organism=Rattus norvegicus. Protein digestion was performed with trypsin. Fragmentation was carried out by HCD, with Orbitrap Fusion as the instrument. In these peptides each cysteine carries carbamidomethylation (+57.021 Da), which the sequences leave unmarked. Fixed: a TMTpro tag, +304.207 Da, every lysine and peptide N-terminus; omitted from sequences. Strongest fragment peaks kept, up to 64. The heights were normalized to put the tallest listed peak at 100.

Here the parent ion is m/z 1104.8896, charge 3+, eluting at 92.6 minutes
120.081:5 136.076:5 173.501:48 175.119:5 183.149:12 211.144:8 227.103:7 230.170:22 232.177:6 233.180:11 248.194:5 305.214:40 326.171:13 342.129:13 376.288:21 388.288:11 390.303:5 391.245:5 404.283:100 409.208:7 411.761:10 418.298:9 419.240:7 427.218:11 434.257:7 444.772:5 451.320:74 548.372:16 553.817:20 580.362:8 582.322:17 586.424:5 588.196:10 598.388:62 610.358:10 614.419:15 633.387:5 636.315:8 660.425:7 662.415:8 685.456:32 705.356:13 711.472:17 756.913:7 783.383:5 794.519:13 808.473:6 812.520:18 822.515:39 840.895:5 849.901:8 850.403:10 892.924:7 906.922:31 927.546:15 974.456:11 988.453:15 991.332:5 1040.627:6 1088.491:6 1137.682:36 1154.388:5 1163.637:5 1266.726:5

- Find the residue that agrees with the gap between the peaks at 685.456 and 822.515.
  Peak-to-peak difference 137.059; matches histidine (H), residue mass 137.059.

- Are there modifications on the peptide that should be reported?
  No modification to report.

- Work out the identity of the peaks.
  - y1, 451.32
- y2, 598.39
- y3, 711.47
- y4, 812.52
- y5, 927.55
- y6, 1040.63
- y7, 1137.68
- y8, 1266.73
- b1, 404.28
- b3, 614.42
- b4, 685.46
- b5, 822.52
- b5^2, 411.76
- b8, 1163.64
- b8^2, 582.32
- b10^2, 705.36
- b13^2, 849.90
- b14^2, 906.92
- b15^2, 988.45
- b17^2, 1088.49
- b12-H2O^2, 783.38
- b13-H2O^2, 840.90
- a1, 376.29
- a3, 586.42
- a5, 794.52
- int(PL-CO), 183.15
- int(PL), 211.14
- int(PE), 227.10
- int(PLD), 326.17
- int(PED), 342.13
- int(PLAH), 419.24
- int(PLDT), 427.22
- int(PEDMD), 588.20
- imm(F), 120.08
- imm(Y), 136.08
- cleaved tag, 305.21
- b13^2 M+1, 850.40

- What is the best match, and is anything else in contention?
  - VPLAHPEDMDSSDNYAEPLDTIFK: near certain

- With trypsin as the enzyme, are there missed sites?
  No site was missed.